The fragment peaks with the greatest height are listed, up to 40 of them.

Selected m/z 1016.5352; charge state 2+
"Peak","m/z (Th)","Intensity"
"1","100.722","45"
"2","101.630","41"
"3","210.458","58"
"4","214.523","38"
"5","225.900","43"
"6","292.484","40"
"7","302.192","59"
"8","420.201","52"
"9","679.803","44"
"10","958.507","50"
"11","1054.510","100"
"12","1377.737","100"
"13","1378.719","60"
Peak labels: y4 420.201 | y9 1054.510 | y12 1377.737
Likeliest peptide: VVSGPGGTPIIEVDYKGESK, possible
Precursor neutral mass: 2031.056 Da

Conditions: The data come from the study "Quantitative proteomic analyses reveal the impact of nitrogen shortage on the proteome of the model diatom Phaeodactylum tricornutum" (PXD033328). The sample originates from Phaeodactylum tricornutum. Recorded for this sample: strain: Pt1 CCMP2561; material: cells; time: 7 days. Protein digestion was performed with trypsin. Fragment spectra were generated by HCD and measured on Q Exactive HF.